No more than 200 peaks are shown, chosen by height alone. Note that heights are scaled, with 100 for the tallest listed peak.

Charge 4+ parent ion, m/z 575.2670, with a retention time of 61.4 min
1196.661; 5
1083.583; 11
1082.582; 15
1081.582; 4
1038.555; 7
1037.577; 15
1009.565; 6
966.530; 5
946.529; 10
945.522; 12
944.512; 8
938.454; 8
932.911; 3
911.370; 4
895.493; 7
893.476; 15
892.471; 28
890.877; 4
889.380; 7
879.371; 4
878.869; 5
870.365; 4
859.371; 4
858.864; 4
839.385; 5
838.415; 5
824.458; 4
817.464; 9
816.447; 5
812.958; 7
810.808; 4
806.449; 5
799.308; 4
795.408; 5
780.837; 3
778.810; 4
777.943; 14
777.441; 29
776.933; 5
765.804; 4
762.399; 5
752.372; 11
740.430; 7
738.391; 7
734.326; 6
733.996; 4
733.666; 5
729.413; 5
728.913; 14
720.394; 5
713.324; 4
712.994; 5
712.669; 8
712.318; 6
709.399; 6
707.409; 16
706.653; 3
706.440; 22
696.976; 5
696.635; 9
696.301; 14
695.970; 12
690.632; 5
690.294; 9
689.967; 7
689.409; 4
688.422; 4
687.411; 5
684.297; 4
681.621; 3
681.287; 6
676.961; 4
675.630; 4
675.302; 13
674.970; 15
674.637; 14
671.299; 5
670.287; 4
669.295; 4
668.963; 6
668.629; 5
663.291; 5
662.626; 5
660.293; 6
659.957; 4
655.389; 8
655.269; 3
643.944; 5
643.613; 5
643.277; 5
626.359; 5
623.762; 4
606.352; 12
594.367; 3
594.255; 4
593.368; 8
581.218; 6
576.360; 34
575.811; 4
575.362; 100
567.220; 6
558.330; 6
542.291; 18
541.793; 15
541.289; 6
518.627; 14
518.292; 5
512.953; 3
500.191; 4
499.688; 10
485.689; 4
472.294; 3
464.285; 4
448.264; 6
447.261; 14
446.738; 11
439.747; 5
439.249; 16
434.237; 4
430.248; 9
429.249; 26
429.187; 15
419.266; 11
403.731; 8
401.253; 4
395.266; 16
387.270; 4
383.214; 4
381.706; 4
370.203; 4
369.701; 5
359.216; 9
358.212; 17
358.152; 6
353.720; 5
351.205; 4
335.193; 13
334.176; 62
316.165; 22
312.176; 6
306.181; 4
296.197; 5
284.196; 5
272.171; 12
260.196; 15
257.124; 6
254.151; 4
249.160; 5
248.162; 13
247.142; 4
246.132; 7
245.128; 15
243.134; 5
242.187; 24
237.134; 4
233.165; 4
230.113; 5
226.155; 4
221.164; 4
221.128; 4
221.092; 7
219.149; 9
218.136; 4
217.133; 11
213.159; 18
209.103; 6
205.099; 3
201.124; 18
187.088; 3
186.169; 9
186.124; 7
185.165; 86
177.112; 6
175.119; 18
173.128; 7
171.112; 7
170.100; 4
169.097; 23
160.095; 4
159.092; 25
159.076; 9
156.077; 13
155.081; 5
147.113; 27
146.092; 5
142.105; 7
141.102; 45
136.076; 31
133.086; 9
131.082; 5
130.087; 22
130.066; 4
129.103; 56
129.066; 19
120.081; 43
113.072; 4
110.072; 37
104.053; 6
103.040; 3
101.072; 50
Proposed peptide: VLGTFGYHAPEYAM(+15.99)TGTLSTK + a calcium ion in place of two protons (+37.947 Da) (site open), probability 0.40; or anything else, probability 0.60
Identified fragments:
m/z 104.053: imm. M
m/z 110.072: imm. H
m/z 120.081: imm. F
m/z 129.103: y1-18
m/z 130.087: y1-17
m/z 136.076: imm. Y
m/z 147.113: y1
m/z 159.092: y3-18^2
m/z 185.165: a2
m/z 186.169: a2 M+1
m/z 213.159: b2
m/z 242.187: a3
m/z 248.162: y2
m/z 335.193: y3
m/z 358.152: int(GYH)
m/z 429.187: int(GYHA)
m/z 518.292: b5
m/z 594.255: y16^3
m/z 606.352: y6
m/z 643.277: y17^3
m/z 643.613: y17^3 M+1
m/z 643.944: y17^3 M+2
m/z 676.961: y18^3
m/z 695.970: y19^3
m/z 696.301: y19^3 M+1
m/z 696.635: y19^3 M+2
m/z 696.976: y19^3 M+3
m/z 707.409: y7
m/z 712.318: y13^2
m/z 733.666: y20^3
m/z 733.996: y20^3 M+1
m/z 734.326: y20^3 M+2
m/z 738.391: b7
m/z 780.837: y14^2
m/z 890.877: y16^2

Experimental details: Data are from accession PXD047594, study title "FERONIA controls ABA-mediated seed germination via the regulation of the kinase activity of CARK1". The sample was obtained from Arabidopsis thaliana. Conditions of this sample: material: immunoprecipitated protein; extract: immunoprecipitation, tryptic digest. The sample was digested using trypsin. The measurements used Q Exactive HF as the mass spectrometer and HCD for fragmentation.